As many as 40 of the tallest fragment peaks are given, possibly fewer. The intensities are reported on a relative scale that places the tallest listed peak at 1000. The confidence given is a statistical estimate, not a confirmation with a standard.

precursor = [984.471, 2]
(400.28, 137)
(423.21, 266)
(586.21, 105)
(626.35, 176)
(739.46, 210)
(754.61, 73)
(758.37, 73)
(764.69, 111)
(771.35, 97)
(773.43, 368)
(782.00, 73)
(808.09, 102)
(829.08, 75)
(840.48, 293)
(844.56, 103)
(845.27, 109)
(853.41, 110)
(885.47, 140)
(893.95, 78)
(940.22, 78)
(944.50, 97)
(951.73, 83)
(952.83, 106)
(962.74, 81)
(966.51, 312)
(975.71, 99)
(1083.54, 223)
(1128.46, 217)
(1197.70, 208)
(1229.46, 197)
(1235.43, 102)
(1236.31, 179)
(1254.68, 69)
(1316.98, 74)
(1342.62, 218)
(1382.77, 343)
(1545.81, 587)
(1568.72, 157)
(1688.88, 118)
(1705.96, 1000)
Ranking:
  [TMT6plex]-GLPELTNENGQYC[Carbamidomethyl]PF (confidence 99%)
Modifications: a TMT 6/10/11-plex tag on the N-terminus and carbamidomethylation on C13 | Calculated mass: 1966.9298 Da | Backbone bonds with an ion: 10 of 14 | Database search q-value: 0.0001 | From protein: Glycogen debranching enzyme (Agl, A6HVA9) | Residues: 1499-1513 | Organism: Rattus norvegicus | Observed mass: 1966.927 Da | Peptide ends: one end was not made by the enzyme | Residues whose order the peaks leave open: G1-L2, P3-E4, N7-E8, P14-F15
Assigned peaks:
- 1705.96: b13
- 1545.81: b12
- 1382.77: b11
- 840.48: b6
- 423.21: y3
- 1083.54: b8
- 1342.62: y11
- 1128.46: y9
- 739.46: b5
- 1197.70: b9
- 1229.46: y10
- 626.35: b4
- 1568.72: y13
- 885.47: y7
- 400.28: b2
- 1688.88: b13-NH3
- 586.21: y4
- 975.71: precursor-H2O²⁺
- 771.35: y6
- 1254.68: b10

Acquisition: The sample was sourced from Rattus norvegicus. Rats were fed a choline-deficient L-amino acid-defined (CDAA) diet with cholesterol to induce NASH or a choline-supplemented (CSAA) control diet, and liver and plasma were profiled by TMT proteomics at 12 weeks to find fibrosis-predictive plasma biomarkers. Healthy and diseased animals were distributed equally across TMT plexes, and the results were integrated with liver RNA-Seq and histology. Sample details: strain: Han Wistar (RjHan:WI); time: 12 weeks on diet; diet: CDAA and CSAA animals mixed in one TMT plex. Digestion enzyme: trypsin. Acquisition: CID on Orbitrap Fusion Lumos. MS2 resolution: low (0.5 m/z tolerance).